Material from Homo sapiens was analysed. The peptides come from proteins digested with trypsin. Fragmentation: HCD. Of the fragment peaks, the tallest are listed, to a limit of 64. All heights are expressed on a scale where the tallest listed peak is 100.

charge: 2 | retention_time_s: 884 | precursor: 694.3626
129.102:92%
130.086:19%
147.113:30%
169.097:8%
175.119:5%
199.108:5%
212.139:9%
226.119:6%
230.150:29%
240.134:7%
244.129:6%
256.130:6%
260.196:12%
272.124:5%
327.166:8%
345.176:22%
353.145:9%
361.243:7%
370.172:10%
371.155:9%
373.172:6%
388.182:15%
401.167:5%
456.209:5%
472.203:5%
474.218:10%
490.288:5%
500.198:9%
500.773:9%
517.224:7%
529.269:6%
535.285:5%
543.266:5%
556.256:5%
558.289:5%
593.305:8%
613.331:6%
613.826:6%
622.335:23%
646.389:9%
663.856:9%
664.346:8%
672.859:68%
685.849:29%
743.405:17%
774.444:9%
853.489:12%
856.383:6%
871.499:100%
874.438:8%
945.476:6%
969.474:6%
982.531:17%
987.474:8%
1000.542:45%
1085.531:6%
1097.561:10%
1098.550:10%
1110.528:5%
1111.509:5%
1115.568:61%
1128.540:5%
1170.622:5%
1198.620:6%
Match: (+43.01)-TKDEPQRETLK (prob. 0.99)
Chemical formula: C57H98N18O22
Monoisotopic mass: 1386.7103 Da
Precursor error: +0.2 ppm
Matched intensity: 65%
Protein: CD9 antigen (CD9, P21926)
Residues: 134-144
Organism: Homo sapiens
Order not fixed by the main ion series: none
Fragment annotation:
y7+ 871.499
y1-H2O+ 129.102
y9+ 1115.568
y8+ 1000.542
y1+ 147.113
precursor-NH3++ 685.849
y10++ 622.335
y1-NH3+ 130.086
y8-H2O+ 982.531
b3+ 388.182
y7-H2O+ 853.489
y2+ 260.196
y9-H2O+ 1097.561
b3-H2O+ 370.172
y9-NH3+ 1098.550
b4-NH3+ 500.198
y5+ 646.389
y8++ 500.773
y6+ 774.444
b3-NH3+ 371.155
b4+ 517.224
y3+ 361.243
b2-NH3+ 256.130
y10-NH3++ 613.826
int(KDE) 373.172
int(PQ) 226.119
y10-H2O++ 613.331
int(KD) 244.129
y9++ 558.289
b9-NH3++ 556.256
y4+ 490.288
b9-NH3+ 1111.509